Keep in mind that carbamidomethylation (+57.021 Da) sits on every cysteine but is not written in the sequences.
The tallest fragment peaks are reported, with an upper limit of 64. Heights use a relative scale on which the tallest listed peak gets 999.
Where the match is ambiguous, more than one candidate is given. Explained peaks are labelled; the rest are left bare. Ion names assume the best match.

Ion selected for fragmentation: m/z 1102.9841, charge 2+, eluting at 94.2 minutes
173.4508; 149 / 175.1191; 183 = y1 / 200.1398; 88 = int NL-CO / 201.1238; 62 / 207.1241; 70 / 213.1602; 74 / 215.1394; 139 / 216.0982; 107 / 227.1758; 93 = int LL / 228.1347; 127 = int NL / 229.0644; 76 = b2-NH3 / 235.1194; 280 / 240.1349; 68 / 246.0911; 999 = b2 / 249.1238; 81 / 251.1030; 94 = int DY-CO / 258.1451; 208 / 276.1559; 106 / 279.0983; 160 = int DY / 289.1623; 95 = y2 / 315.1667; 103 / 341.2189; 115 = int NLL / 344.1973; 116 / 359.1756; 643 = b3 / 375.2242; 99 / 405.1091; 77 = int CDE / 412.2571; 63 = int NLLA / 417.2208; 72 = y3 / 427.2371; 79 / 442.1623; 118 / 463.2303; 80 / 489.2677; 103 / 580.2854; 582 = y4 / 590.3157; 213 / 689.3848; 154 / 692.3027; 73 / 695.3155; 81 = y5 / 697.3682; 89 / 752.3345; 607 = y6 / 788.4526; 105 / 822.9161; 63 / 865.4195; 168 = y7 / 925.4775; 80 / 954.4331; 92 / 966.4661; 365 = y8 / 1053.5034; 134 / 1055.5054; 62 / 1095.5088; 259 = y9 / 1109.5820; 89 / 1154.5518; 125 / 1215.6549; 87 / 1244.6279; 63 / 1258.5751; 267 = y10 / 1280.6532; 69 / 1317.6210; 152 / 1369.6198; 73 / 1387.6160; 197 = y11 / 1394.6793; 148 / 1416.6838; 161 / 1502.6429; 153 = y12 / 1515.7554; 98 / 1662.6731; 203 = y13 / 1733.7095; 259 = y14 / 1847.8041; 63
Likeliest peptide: MNLLACDEYETIGDYQNR 0.99
Mods: only the fixed ones | Formula: C92H141N25O34S2 | Calculated monoisotopic mass: 2203.9514 Da | Error: +1.0 ppm | Cleavages seen: 16 of 17 | From protein: Na/Pi-cotransporter II-like protein (HMPREF0397_2110, D5RFX5) | Protein's organism: Fusobacterium nucleatum
Apparently also in the isolation window: LTFTPHIDGGDYVVVTNVEK, charge 2, m/z 1102.56; its peaks: b2 215.14, y2 276.16, y3 375.22, y4 489.27, y5 590.32, y6 689.38, b6 697.37, y7 788.45, b8 925.48, b11 1154.55, b12 1317.62, y13 1394.68, b13 1416.68, b14 1515.76

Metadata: Sample from Fusobacterium nucleatum subsp. nucleatum ATCC 23726. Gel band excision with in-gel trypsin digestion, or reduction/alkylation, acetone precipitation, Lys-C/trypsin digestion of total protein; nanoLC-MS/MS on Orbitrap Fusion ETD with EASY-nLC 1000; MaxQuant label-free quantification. Conditions of this sample: strain: ATCC 23726; material: cells; genome: NZ_CP028109.1. Protein cleavage by trypsin. Acquisition: HCD on Orbitrap Fusion.